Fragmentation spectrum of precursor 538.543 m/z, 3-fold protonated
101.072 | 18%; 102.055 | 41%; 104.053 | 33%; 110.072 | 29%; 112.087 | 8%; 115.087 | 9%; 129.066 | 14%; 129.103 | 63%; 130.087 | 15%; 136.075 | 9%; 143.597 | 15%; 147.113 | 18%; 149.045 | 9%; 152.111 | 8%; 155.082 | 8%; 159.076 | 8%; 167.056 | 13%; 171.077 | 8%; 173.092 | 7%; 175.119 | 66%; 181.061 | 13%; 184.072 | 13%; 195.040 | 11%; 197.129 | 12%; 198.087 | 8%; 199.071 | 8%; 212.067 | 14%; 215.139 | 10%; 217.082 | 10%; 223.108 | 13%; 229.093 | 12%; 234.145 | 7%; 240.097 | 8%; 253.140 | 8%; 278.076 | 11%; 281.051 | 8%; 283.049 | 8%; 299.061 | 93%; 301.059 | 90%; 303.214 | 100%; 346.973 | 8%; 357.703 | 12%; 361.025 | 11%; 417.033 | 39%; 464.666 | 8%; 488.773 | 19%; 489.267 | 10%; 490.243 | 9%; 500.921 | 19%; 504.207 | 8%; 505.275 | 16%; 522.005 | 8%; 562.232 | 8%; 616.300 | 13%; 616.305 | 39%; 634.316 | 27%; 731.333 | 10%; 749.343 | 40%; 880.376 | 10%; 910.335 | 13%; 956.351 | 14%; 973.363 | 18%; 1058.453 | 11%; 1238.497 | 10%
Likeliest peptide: NNM[+15.9949]DENMDESDKR
Confidence in the match: very high
Calculated mass: 1612.6093 Da | Matched intensity: 37% | Bonds covered: 8 of 12 | Organism: Homo sapiens | Precursor neutral mass: 1612.607 Da | Residues the ladder does not order: D4-N6, S10-D11
Fragment matches:
m/z 102.06: imm. E
m/z 104.05: imm. M
m/z 112.09: imm. R-NH3
m/z 143.60: y2-NH3++
m/z 152.11: y2++
m/z 175.12: y1
m/z 212.07: b2-NH3
m/z 229.09: b2
m/z 253.14: y4++
m/z 303.21: y2
m/z 505.28: y4
m/z 616.31: y5-H2O
m/z 634.32: y5
m/z 731.33: y6-H2O
m/z 749.34: y6
m/z 880.38: y7
m/z 1238.50: y10

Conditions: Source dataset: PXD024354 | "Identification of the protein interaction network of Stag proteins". The sample analysed here came from Homo sapiens. Experimental condition: strain: HCT116 RAD21-mAID-mClover OsTIR1; material: chromatin-bound protein immunoprecipitate. The digest was prepared with trypsin. The peptides were measured on Q Exactive. Multiply charged fragments may be listed at their singly charged m/z, since the data were charge-deconvoluted.